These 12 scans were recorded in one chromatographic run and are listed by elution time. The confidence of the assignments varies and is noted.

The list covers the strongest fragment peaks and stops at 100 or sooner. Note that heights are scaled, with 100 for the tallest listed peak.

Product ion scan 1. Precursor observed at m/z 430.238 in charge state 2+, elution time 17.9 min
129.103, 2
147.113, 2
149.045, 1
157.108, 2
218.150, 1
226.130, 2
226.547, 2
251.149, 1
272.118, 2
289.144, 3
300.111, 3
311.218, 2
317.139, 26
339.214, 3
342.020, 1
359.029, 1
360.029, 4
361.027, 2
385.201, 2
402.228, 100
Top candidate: no reliable match

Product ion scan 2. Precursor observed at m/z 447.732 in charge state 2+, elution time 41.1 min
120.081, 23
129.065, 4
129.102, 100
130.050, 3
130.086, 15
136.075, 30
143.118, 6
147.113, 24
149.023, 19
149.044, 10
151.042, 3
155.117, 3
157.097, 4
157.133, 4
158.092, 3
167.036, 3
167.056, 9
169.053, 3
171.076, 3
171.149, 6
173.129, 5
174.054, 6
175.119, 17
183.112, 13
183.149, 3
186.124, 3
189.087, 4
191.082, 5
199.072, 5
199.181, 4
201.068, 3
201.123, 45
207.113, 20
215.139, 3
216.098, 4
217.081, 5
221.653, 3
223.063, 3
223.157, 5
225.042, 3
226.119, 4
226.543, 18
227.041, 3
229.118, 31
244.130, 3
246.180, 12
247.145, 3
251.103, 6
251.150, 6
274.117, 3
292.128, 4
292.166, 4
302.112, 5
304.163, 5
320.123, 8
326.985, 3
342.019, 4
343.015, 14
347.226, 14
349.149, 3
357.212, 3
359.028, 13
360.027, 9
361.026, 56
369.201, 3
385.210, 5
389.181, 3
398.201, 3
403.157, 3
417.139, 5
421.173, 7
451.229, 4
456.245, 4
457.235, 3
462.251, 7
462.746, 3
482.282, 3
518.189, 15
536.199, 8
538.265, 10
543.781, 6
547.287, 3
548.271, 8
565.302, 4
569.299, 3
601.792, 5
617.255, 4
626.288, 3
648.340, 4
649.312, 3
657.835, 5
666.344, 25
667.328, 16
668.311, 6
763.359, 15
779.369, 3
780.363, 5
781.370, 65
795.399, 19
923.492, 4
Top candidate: IDTW[+31.9898]TVK
ID confidence: probable, 90%
Labelled peaks: 129.102 y1-H2O, 781.370 y6, 201.123 a2, 229.118 b2, 666.344 y5, 147.113 y1, 763.359 y6-H2O, 130.086 y1-NH3, 347.226 y3, 246.180 y2, 536.199 int DTW[+31.9898]T, 548.271 y4-NH3, 421.173 int TW[+31.9898]T, 565.302 y4, 403.157 int TW[+31.9898]T-H2O, 547.287 y4-H2O, 649.312 y5-NH3

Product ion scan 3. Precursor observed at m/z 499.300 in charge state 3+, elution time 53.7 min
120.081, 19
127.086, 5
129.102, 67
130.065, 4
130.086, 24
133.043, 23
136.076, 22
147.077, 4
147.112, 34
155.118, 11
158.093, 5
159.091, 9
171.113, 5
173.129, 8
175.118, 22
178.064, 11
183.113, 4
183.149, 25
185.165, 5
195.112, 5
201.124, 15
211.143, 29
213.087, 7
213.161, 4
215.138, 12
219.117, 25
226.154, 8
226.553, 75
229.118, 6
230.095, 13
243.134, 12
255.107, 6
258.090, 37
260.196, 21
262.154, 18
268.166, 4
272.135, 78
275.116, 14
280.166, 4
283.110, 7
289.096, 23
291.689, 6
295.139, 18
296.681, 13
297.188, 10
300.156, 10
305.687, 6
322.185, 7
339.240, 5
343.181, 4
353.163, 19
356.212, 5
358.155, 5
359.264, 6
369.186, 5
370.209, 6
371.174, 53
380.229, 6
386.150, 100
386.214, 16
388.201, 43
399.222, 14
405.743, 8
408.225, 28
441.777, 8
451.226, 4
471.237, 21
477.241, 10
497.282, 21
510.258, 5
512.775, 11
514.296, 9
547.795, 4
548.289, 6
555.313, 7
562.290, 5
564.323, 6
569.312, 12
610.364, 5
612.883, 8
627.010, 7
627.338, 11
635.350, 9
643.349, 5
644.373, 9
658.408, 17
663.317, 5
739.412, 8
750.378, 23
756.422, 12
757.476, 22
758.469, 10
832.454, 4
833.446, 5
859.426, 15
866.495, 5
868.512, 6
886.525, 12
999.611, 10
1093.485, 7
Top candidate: KLEGLS[-18.0106]EREIVLK
ID confidence: unlikely, 10%
Could also be: KLE[-18.0106]GLSEREIVLK [unlikely, 10%]; KLEGLSE[-18.0106]REIVLK [unlikely, 5%]; KLEGLSERE[-18.0106]IVLK [unlikely, 5%]
Labelled peaks under the best match: 129.102 y1-H2O, 147.112 y1, 130.086 y1-NH3, 260.196 y2, 296.681 b6-H2O++, 569.312 b10++, 886.525 y7, 512.775 b9++, 739.412 b7, 359.264 y3, 370.209 b7++, 305.687 b6++, 868.512 y7-H2O, 610.364 b6

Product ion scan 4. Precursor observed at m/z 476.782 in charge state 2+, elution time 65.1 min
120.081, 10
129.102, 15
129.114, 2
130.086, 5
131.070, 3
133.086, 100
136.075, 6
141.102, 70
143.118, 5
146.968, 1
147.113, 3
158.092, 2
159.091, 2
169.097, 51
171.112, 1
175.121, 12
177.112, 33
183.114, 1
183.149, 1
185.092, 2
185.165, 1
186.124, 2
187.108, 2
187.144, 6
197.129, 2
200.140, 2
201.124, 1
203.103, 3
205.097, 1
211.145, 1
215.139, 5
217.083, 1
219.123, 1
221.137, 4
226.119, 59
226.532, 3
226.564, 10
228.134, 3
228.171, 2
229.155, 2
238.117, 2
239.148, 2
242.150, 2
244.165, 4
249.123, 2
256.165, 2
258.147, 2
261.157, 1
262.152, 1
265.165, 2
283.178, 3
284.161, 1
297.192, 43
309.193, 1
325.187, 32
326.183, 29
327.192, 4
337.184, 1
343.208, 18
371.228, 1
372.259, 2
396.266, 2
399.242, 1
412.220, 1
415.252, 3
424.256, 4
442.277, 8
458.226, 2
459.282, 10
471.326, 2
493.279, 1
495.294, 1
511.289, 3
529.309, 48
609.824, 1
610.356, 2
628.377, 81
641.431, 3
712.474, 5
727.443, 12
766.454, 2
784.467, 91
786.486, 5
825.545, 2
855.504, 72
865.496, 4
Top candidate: PAGVVSVPAR
ID confidence: confident, 99%
Labelled peaks: 784.467 y8, 628.377 y6, 855.504 y9, 141.102 a2, 226.119 b3, 169.097 b2, 529.309 y5, 297.192 a4, 325.187 b4, 326.183 y3-NH3, 343.208 y3, 727.443 y7, 175.121 y1, 442.277 y4, 424.256 b5, 228.134 int AGV, 511.289 b6, 610.356 b7, 129.114 R immonium, 256.165 int GVV, 187.108 int VS, 197.129 int VP, 158.092 y1-NH3, 766.454 y8-H2O, 493.279 b6-H2O, 284.161 int SVP

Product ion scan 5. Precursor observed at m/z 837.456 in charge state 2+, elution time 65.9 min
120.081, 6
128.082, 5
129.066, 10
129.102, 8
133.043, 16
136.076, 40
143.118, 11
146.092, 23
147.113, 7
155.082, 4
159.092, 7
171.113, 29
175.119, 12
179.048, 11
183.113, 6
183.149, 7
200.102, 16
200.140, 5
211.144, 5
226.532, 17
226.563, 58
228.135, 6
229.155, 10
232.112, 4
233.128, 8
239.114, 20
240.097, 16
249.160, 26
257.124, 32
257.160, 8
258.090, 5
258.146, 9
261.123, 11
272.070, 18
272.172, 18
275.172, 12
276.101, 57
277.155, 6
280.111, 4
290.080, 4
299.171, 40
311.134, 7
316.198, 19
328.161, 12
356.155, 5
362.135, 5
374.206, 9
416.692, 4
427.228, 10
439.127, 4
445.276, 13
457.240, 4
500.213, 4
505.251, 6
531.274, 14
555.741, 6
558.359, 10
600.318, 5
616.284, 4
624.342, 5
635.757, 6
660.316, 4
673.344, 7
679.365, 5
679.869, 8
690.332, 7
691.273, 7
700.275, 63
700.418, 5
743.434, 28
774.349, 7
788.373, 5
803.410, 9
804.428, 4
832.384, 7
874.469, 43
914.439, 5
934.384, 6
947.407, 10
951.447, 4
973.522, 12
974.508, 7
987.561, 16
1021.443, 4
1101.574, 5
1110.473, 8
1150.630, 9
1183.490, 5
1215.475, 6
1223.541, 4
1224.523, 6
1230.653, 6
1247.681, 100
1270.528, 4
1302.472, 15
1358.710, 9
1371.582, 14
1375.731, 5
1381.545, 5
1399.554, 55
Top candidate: VAQQPYLMGQLAVQK
ID confidence: confident, 99%
Labelled peaks: 1247.681 y11, 874.469 y8, 299.171 b3, 136.076 Y immonium, 171.113 b2, 743.434 y7, 987.561 y9, 445.276 y4, 275.172 y2, 328.161 int AQQ, 143.118 a2, 427.228 b4, 558.359 y5, 374.206 int PYL, 1358.710 y12-NH3, 258.146 y2-NH3, 1150.630 y10, 129.102 y1-H2O, 679.869 y12-NH3++, 257.160 y2-H2O, 147.113 y1, 1230.653 y11-NH3, 914.439 b8-NH3, 624.342 y11++, 1375.731 y12

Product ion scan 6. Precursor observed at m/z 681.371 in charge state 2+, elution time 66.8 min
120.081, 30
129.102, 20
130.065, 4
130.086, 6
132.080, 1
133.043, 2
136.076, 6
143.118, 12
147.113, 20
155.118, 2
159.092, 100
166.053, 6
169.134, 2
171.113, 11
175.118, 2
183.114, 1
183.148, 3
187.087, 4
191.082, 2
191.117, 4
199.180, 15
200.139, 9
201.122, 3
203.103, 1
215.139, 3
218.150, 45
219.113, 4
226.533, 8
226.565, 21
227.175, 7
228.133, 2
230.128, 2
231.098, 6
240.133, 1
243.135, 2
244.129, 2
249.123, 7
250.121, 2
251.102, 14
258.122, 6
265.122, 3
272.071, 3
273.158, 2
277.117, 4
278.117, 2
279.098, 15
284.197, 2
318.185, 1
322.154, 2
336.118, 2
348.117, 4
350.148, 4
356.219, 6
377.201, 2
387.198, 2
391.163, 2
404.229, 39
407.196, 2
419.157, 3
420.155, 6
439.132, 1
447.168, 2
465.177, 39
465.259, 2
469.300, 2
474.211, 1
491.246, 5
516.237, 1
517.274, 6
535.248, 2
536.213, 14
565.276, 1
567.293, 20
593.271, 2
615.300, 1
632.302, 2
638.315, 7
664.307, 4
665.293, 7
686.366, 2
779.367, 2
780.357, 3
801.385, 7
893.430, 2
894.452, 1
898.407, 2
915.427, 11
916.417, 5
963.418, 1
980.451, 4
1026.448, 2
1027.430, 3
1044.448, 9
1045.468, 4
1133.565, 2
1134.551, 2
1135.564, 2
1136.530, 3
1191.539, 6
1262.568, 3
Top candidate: none found

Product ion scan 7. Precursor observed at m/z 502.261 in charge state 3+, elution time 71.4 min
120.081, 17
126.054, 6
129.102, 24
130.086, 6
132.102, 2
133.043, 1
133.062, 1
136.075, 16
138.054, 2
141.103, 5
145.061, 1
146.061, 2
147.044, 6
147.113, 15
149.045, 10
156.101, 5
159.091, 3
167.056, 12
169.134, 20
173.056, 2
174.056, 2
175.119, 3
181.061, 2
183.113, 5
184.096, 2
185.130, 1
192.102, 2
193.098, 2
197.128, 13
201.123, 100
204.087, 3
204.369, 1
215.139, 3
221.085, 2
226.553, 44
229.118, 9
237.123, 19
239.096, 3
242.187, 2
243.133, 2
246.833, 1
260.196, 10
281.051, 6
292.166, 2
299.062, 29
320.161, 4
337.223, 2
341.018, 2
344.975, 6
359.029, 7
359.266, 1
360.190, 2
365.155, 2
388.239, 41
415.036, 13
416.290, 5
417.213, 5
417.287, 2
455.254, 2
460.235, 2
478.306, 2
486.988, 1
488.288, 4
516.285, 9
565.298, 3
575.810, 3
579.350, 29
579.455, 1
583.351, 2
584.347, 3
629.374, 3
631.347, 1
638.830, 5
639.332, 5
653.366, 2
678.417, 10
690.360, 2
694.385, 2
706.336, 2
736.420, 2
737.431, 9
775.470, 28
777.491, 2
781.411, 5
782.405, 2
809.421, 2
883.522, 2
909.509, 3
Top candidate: DIFGYKESGTFLK
ID confidence: likely, 80%
Labelled peaks: 201.123 a2, 129.102 y1-H2O, 120.081 F immonium, 136.075 Y immonium, 147.113 y1, 260.196 y2, 229.118 b2, 130.086 y1-NH3, 781.411 y7, 639.332 y11++ M+1, 638.830 y11++, 909.509 y8, 565.298 y10++, 455.254 y8++, 242.187 y2-H2O

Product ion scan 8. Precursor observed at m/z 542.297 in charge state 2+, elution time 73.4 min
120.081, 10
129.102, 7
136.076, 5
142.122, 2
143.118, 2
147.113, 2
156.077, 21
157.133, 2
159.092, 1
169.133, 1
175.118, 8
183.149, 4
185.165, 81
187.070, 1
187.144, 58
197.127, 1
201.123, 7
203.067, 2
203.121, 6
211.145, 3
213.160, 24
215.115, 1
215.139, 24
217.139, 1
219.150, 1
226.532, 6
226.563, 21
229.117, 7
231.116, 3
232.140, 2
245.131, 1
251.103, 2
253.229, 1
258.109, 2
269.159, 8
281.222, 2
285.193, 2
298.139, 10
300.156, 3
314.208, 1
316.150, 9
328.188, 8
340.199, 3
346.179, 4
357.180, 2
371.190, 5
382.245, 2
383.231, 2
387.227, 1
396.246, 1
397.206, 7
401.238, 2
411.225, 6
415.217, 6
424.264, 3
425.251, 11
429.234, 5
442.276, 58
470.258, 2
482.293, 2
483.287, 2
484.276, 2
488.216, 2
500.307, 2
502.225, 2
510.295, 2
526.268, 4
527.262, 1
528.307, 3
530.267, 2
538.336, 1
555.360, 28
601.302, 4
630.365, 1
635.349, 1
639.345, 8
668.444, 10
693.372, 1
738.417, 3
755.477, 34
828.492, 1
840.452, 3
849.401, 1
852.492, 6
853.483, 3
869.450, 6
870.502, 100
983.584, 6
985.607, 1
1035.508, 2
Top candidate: TIMVLDAAIH
ID confidence: probable, 85%
Labelled peaks: 187.144 a2, 215.139 b2, 156.077 y1, 269.159 y2, 639.345 y6, 869.450 y8, 346.179 b3, 526.268 y5, 738.417 y7, 340.199 y3, 197.127 b2-H2O

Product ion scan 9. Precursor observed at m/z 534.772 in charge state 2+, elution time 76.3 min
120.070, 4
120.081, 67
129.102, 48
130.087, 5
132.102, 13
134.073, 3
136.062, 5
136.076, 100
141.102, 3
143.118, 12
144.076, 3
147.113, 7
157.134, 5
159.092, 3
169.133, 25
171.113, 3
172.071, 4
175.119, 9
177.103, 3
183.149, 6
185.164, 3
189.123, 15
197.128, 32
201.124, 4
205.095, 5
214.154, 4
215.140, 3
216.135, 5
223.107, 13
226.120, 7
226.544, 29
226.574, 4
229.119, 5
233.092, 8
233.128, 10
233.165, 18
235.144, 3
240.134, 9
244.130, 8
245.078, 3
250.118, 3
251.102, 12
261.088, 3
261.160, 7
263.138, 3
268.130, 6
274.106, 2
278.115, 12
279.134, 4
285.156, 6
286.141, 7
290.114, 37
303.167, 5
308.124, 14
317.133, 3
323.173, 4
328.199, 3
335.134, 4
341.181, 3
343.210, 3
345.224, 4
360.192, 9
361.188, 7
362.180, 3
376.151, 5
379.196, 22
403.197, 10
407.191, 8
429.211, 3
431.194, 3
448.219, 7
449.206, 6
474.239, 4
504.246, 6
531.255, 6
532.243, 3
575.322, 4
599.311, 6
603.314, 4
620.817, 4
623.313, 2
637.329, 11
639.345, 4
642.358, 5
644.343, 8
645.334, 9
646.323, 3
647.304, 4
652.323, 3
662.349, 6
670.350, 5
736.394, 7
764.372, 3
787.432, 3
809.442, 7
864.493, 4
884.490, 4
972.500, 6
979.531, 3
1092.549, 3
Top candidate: YSGVPVYNGL
ID confidence: confident, 99%
Labelled peaks: 136.076 Y immonium, 290.114 b3-H2O, 379.196 a4, 189.123 y2, 308.124 b3, 132.102 y1, 223.107 a2, 251.102 b2, 360.192 int PVY, 407.191 b4, 233.092 b2-H2O, 244.130 int SGV, 448.219 y4-H2O, 226.120 int SGV-H2O, 286.141 y3-NH3, 662.349 y6, 504.246 b5, 449.206 y4-NH3, 285.156 y3-H2O, 531.255 int PVYNG, 303.167 y3, 603.314 b6, 335.134 int YNG, 575.322 a6, 171.113 y2-H2O, 341.181 int SGVP

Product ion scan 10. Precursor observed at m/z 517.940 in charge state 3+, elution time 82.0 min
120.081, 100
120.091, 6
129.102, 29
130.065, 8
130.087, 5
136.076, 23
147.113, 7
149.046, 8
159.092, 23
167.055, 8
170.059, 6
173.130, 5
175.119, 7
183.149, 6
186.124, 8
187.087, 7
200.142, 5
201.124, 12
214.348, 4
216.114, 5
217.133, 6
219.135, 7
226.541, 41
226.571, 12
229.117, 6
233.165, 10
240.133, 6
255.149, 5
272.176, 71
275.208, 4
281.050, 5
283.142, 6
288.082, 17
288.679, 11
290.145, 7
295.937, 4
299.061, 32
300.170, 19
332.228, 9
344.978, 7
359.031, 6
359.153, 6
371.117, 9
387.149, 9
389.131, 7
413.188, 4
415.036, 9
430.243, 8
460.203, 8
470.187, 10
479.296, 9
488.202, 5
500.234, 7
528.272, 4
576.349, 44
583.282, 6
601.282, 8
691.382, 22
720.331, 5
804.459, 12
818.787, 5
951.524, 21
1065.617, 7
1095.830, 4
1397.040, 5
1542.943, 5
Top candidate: TN[+0.9840]GDVIFIDPFGKK
ID confidence: probable, 95%
Labelled peaks: 120.081 F immonium, 576.349 y5, 129.102 y1-H2O, 691.382 y6, 951.524 y8, 288.082 int N[+0.9840]GD, 804.459 y7, 288.679 y5++, 470.187 b5-H2O, 332.228 y3, 371.117 b4-H2O, 479.296 y4, 387.149 int N[+0.9840]GDV, 460.203 a5, 430.243 int PFGK, 601.282 b6, 147.113 y1, 389.131 b4, 488.202 b5, 130.087 y1-NH3, 275.208 y2

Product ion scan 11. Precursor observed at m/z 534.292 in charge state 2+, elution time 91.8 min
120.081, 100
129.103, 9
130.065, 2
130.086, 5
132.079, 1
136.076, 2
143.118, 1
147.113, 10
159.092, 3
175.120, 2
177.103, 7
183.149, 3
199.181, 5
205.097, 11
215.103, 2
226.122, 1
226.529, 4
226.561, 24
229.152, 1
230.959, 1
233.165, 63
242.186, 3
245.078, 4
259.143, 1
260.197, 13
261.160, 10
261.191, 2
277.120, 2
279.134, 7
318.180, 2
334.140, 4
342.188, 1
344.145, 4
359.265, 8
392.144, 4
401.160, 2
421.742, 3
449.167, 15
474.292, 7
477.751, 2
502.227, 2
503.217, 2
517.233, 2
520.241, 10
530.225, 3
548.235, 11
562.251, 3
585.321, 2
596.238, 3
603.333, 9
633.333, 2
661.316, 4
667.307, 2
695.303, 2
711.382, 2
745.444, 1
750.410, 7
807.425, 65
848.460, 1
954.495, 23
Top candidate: LFGFEDVLK
ID confidence: confident, 99%
Labelled peaks: 120.081 F immonium, 807.425 y7, 233.165 a2, 954.495 y8, 449.167 int GFED, 260.197 y2, 205.097 int FG, 261.160 b2, 147.113 y1, 129.103 y1-H2O, 603.333 y5, 359.265 y3, 750.410 y6, 474.292 y4, 177.103 int FG-CO, 130.086 y1-NH3, 392.144 int FED, 245.078 int ED, 334.140 int GFE, 344.145 int EDV, 242.186 y2-H2O, 318.180 b3, 277.120 int FE, 585.321 y5-H2O, 477.751 y8++, 215.103 int DV

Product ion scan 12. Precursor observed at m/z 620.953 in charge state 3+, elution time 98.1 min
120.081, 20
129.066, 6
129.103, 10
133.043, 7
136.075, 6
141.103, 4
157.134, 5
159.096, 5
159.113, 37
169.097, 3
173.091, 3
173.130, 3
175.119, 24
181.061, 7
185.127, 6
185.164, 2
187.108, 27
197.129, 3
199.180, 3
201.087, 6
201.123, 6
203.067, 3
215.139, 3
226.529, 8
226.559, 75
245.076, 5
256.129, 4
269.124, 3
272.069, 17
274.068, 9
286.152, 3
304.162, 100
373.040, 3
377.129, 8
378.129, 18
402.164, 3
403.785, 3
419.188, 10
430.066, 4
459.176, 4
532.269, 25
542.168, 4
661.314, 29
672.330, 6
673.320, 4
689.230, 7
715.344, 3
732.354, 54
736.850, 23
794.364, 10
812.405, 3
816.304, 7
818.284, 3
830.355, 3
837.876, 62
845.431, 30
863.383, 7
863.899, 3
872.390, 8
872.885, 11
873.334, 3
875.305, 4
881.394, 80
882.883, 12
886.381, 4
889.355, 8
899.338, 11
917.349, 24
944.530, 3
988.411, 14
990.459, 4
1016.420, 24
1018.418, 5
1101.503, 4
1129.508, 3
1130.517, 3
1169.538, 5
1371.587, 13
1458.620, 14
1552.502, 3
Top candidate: VSSDEFETVLAELDER, carrying a sodium ion in place of a proton (+21.982 Da) at an undetermined site
ID confidence: probable, 90%
Labelled peaks: 304.162 y2, 881.394 y15++, 837.876 y14++, 732.354 y6, 159.113 a2, 845.431 y7, 661.314 y5, 187.108 b2, 532.269 y4, 1016.420 b9, 175.119 y1, 917.349 b8, 736.850 y12++, 120.081 F immonium, 899.338 b8-H2O, 872.885 y15-NH3++, 794.364 y13++, 419.188 y3, 889.355 a8, 872.390 y15-H2O++, 816.304 b7, 672.330 y11++, 201.123 int TV, 201.087 int AE, 185.127 int LA, 157.134 int LA-CO, 245.076 int DE, 1101.503 a10, 256.129 b3-H2O, 173.130 int TV-CO, 1130.517 b10 M+1, 286.152 y2-H2O, 1129.508 b10, 402.164 y3-NH3, 173.091 int AE-CO, 169.097 b2-H2O, 203.067 int SD

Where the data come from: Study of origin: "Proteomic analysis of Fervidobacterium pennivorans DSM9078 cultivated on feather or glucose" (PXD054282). The sample is from Fervidobacterium pennivorans DSM 9078. The study asks which enzymes the thermophilic anaerobe Fervidobacterium pennivorans DSM 9078 uses to degrade chicken feather keratin. Cells were grown with feather or glucose as the sole carbon source, and both the cellular proteome and the exoproteome were analysed by label-free shotgun proteomics. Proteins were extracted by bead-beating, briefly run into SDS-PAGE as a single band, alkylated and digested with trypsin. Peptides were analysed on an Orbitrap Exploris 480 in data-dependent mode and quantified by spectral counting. Protease used: trypsin. Acquisition was done on Orbitrap Exploris 480.